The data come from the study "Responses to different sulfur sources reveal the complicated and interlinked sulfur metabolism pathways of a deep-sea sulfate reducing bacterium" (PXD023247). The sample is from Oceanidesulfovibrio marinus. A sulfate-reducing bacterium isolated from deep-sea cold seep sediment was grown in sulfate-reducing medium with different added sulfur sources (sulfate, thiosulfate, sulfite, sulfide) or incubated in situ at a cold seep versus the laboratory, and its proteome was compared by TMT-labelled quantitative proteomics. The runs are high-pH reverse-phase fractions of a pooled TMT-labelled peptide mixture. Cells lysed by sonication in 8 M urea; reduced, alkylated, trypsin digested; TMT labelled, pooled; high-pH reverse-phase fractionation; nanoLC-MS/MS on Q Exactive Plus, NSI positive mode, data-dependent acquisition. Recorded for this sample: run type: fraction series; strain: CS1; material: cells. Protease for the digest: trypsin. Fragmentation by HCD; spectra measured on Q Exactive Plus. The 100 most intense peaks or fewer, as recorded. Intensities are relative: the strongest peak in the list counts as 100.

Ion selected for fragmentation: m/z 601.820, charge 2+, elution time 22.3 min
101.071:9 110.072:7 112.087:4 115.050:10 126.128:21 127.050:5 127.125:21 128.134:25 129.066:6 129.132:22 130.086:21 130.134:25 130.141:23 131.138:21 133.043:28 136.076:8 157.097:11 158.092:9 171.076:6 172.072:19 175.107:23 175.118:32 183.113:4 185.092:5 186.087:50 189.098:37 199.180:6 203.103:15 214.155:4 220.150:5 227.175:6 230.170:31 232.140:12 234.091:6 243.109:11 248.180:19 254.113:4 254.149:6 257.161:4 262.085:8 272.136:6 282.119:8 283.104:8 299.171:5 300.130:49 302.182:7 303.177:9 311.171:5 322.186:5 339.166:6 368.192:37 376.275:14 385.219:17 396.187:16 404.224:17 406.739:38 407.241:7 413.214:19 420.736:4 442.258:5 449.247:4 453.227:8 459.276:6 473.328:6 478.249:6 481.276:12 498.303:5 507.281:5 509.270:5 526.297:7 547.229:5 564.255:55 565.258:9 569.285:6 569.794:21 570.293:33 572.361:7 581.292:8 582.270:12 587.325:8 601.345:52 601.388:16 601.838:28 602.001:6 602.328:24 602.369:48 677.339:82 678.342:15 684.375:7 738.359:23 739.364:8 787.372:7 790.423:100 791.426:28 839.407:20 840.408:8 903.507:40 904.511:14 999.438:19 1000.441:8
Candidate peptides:
1) GGGQILLC[Carbamidomethyl]TAGR, probability 99%
Mods: carbamidomethylation on C8; Elemental formula: C49H87N17O16S; Calculated mass: 1201.6237 Da; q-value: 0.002; Precursor neutral mass: 1201.625 Da; Stretches of unproven order: none
Peak annotations: {"175.118": "y_1 +R", "232.140": "y_2 +G", "303.177": "y_3 +A", "404.224": "y_4 +T", "564.255": "y_5 +C[Carbamidomethyl]", "677.339": "y_6 +L", "790.423": "y_7 +L", "903.507": "y_8 +I", "115.050": "b_2 +GG", "172.072": "b_3 +G", "300.130": "b_4 +Q", "413.214": "b_5 +I", "526.297": "b_6 +L", "158.092": "y_1-NH3", "547.229": "y_5-NH3", "507.281": "y_9-H2O++", "282.119": "b_4-H2O", "283.104": "b_4-NH3", "396.187": "b_5-NH3", "509.270": "b_6-NH3", "272.136": "a_4", "385.219": "a_5", "498.303": "a_6", "243.109": "internal GGQ", "299.171": "internal GQI", "101.071": "immonium Q", "112.087": "immonium R-NH3", "133.043": "immonium C(cam)", "126.128": "reporter", "127.125": "reporter", "128.134": "reporter", "129.132": "reporter", "130.134": "reporter", "130.141": "reporter", "131.138": "reporter", "565.258": "y_5 M+1", "678.342": "y_6 M+1", "791.426": "y_7 M+1", "904.511": "y_8 M+1"}